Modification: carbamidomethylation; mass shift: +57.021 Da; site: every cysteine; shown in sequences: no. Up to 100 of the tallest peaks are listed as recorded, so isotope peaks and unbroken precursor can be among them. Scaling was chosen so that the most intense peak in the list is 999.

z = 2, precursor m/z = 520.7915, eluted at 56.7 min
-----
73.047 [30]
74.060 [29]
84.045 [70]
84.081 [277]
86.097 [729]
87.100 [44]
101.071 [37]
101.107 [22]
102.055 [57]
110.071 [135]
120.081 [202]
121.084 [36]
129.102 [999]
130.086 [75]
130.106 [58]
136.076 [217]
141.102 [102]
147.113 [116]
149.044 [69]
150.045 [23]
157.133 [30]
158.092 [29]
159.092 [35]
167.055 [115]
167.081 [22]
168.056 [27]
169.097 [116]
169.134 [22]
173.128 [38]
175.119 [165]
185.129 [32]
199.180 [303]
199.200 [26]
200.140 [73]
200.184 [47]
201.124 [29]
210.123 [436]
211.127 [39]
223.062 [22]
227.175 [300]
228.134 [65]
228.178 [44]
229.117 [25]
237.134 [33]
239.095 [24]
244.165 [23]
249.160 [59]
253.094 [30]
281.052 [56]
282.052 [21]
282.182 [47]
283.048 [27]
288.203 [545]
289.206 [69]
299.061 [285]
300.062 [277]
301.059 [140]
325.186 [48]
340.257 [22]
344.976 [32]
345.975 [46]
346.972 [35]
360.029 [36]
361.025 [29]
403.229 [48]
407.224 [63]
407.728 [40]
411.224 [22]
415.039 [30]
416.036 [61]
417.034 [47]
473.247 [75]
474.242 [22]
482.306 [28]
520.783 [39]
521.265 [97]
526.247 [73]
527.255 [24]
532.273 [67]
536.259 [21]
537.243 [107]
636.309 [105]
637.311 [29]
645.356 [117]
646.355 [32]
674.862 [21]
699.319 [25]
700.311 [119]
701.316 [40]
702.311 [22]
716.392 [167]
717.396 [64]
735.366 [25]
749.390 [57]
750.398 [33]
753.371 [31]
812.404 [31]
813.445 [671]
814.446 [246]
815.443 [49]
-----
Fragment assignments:
m/z 175.119: y1+ +R
m/z 288.203: y2+ +L
m/z 403.229: y3+ +D
m/z 532.273: y4+ +E
m/z 645.356: y5+ +L
m/z 716.392: y6+ +A
m/z 813.445: y7+ +P
m/z 407.224: y7++
m/z 228.134: b2+ +[+27.9949]-AK
m/z 325.186: b3+ +P
m/z 753.371: b7+
m/z 158.092: y1-NH3+
m/z 210.123: b2-H2O+
m/z 735.366: b7-H2O+
m/z 200.140: a2+
m/z 282.182: int(PAL)
m/z 411.224: int(PALE)
m/z 526.247: int(PALED)
m/z 84.045: imm E-H2O
m/z 84.081: imm K-NH3
m/z 86.097: imm L/I
m/z 101.107: imm K
m/z 102.055: imm E
m/z 87.100: imm L/I isotope
m/z 211.127: b2-H2O+ isotope
m/z 289.206: y2+ isotope
m/z 407.728: y7++ isotope
m/z 527.255: int(PALED) isotope
m/z 646.355: y5+ isotope
m/z 717.396: y6+ isotope
m/z 814.446: y7+ isotope
m/z 815.443: y7+ 2nd isotope
Peptide matches:
1. [+27.9949]-AKPALEDLR - likely
2. AK[+27.9949]PALEDLR - long shot
Protein's organism: Homo sapiens

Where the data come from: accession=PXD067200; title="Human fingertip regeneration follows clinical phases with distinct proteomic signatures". Species sampled: Homo sapiens. Sample details: material: wound fluid; clinical group: fingertip amputation wound; treatment: silicone finger cap. Peptides were generated by digestion with trypsin. Instrument for these spectra: Q Exactive HF.